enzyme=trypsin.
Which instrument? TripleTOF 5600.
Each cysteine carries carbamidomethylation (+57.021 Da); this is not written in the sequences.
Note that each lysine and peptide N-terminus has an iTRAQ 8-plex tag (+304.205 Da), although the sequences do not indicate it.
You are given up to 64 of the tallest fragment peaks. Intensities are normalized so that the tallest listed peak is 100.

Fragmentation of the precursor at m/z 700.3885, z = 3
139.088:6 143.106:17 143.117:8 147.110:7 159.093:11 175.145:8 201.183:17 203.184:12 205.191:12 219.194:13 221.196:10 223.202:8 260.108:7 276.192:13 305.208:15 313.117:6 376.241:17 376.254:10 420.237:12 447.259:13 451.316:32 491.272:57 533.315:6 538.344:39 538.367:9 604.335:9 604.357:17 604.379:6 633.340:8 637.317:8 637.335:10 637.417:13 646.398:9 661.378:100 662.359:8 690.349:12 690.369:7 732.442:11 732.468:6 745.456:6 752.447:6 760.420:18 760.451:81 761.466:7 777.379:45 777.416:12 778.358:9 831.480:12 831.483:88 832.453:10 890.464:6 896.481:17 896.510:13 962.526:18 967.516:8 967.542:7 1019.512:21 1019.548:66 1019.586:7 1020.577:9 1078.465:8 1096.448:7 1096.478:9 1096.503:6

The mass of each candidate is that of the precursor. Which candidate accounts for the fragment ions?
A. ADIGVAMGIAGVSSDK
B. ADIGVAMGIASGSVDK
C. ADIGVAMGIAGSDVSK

Chosen: C (ADIGVAMGIAGSDVSK). Matched b and y ion counts: 12 for A, 12 for B and 15 for C.

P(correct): 0.99
Annotated peaks: 260.108: int. AMG, 376.254: b1, 420.237: y5++, 451.316: y1, 491.272: b2, 538.344: y2, 604.357: b3, 637.417: y3, 661.378: b4, 752.447: y4, 760.451: b5, 831.483: b6, 896.510: y6, 962.526: b7, 967.542: y7, 1019.548: b8